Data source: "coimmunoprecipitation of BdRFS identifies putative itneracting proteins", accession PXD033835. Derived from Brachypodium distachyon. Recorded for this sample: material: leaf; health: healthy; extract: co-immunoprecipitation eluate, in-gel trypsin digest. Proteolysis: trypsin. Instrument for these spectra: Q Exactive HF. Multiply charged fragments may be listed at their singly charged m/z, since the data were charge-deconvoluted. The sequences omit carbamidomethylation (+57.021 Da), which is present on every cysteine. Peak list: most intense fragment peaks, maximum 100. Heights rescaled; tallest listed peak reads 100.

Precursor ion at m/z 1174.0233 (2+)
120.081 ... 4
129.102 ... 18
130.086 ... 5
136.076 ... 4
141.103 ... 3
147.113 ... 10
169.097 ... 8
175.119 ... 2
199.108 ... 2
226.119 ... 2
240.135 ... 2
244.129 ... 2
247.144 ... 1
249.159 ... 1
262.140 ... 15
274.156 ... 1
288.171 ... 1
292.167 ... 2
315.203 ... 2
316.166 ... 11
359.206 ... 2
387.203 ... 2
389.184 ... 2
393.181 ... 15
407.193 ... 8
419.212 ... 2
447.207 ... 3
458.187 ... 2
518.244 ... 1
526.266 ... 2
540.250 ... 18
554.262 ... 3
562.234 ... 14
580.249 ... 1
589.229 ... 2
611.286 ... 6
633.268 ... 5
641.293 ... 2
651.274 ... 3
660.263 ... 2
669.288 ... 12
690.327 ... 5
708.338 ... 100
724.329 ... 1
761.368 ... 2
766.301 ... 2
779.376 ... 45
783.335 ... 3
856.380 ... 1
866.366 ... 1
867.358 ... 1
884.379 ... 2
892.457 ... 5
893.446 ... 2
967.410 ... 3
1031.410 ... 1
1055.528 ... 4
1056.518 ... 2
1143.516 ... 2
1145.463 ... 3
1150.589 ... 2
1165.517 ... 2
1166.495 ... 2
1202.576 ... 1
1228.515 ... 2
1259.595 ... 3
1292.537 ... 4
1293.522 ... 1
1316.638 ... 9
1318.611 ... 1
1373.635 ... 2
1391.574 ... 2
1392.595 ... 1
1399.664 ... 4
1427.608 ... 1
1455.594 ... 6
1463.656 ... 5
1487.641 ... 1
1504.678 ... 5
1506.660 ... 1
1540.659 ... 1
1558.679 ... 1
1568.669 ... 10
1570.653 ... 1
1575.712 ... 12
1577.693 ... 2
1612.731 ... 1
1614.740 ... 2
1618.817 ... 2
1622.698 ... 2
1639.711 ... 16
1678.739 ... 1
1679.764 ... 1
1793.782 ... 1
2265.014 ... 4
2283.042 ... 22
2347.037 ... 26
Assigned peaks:
  147.113 y1
  262.140 y2
  393.181 y3
  540.250 y4
  611.286 y5
  708.338 y6
  779.376 y7
  892.457 y8
  1055.528 y9
  1202.576 y10
  1259.595 y11
  1316.638 y12
  1463.656 y13
  1678.739 y15
  1793.782 y16
  292.167 b2
  407.193 b3
  554.262 b4
  669.288 b5
  783.335 b6
  884.379 b7
  1031.410 b8
  1145.463 b10
  1292.537 b11
  1455.594 b12
  1568.669 b13
  1639.711 b14
  129.102 y1-18
  130.086 y1-17
  244.129 y2-18
  690.327 y6-18
  761.368 y7-18
  1399.664 y13-64
  274.156 b2-18
  389.184 b3-18
  651.274 b5-18
  766.301 b6-17
  866.366 b7-18
  867.358 b7-17
  967.410 b8-64
  1504.678 b13-64
  1575.712 b14-64
  1622.698 b14-17
  526.266 a4
  641.293 a5
  856.380 a7
  1165.517 precursor-17^2
  2347.037 precursor
  141.103 int. AP-28
  169.097 int. AP
  240.135 int. APA
  316.166 int. PAF
  387.203 int. APAF
  447.207 int. PAFM
  562.234 int. PAFMD
  120.081 immonium F
  136.076 immonium Y
First choice: KYDFDNTM[Oxidation]GGFYIAPAFMDK
Reliability: secure
Lower-ranked matches: nothing close
Theoretical neutral mass: 2346.0337 Da; Share of listed intensity explained: 83%; Bond coverage: 18 of 19; Organism: Brachypodium distachyon; Order not shown by the fragments: K1-Y2